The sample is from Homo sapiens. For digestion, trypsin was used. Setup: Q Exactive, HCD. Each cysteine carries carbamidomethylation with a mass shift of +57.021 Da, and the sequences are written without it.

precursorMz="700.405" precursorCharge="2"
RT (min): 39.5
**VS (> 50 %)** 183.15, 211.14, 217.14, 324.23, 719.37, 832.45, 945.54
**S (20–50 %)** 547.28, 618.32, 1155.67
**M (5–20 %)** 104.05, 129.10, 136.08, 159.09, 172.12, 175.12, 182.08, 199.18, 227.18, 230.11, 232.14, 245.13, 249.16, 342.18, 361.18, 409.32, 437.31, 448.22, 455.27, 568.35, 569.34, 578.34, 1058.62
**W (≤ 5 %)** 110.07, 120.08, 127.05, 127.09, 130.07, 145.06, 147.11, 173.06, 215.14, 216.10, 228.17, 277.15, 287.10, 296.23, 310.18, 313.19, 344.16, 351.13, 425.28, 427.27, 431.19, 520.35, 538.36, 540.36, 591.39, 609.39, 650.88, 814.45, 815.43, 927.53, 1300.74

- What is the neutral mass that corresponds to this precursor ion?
  By the relation M = (m/z − 1.00728) × 2, M is 1398.795 Da.

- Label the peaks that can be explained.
  104.05 → immonium M
175.12 → y1
183.15 → int(LP-CO)
199.18 → int(LL-CO)
211.14 → int(LP)
215.14 → int(LT)
217.14 → a2
227.18 → int(LL)
232.14 → y2
245.13 → b2
324.23 → int(LPL)
342.18 → b3
344.16 → y3-NH3
361.18 → y3
427.27 → a4
431.19 → y4-NH3
437.31 → int(LPLL)
448.22 → y4
455.27 → b4
538.36 → int(PLLLT)
540.36 → a5
547.28 → y5
568.35 → b5
578.34 → y11++
609.39 → int(PLLLTA)
618.32 → y6
719.37 → y7
814.45 → y8-H2O
815.43 → y8-NH3
832.45 → y8
927.53 → y9-H2O
945.54 → y9
1058.62 → y10
1155.67 → y11

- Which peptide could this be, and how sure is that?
  * MLPLLLTAVSEGR [firm]

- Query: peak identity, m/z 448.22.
  The ion at m/z 448.22 is y4, corresponding to the last 4 residues (SEGR), charge 1+.